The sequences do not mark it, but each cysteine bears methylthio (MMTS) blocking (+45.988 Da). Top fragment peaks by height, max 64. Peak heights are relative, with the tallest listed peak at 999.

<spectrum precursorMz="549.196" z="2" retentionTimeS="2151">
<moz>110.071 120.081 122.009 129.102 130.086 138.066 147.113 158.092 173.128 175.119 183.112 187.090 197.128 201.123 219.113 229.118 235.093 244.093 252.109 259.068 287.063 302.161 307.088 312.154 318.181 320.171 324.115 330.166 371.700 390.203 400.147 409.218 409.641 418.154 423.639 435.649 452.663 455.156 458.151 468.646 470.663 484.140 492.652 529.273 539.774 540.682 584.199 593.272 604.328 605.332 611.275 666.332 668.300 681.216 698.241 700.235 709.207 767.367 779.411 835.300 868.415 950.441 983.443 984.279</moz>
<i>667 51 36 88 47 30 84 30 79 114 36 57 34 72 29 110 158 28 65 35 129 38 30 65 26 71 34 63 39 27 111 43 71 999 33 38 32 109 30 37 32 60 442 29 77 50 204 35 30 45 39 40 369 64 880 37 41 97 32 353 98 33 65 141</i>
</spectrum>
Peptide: LCHNEMCR
Assignment confidence: high, 99%
Lower-ranked matches: -
Modifications: only the fixed ones; Chemical formula: C40H68N14O12S5; Explained intensity: 65%; Cleavages seen: 7 of 7; Protein: Complement C3 (C3, P01026); Location: 1505-1512; Organism: Rattus norvegicus; Order not shown by the fragments: none
Ions assigned: 418.15 y6 2+, 698.24 y5, 110.07 immonium H, 492.65 y7 2+, 835.30 y6, 584.20 y4, 235.09 a2, 287.06 int. CH, 175.12 y1, 400.15 b3, 455.16 y3, 409.64 y6-NH3 2+, 252.11 int. HN, 681.22 y5-NH3, 484.14 y7-NH3 2+, 540.68 precursor-NH3 2+, 259.07 int. CH-CO, 324.12 y2, 307.09 y2-NH3, 158.09 y1-NH3, 244.09 int. NE
Probably mixed in: FAVLHGEAPR/2 at m/z 548.80, with 219.11 b2, 318.18 b3, 529.27 y5, 666.33 y6, 779.41 y7

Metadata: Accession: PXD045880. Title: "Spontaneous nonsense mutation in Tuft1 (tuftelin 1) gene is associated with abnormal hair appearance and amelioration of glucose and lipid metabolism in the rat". Material from Rattus norvegicus was analysed. Sample details: strain: BXH6 recombinant inbred; material: liver; genotype: Tuft1 nonsense mutant. Proteins were digested with trypsin. Instrument: Orbitrap Exploris 480 (fragmentation by HCD).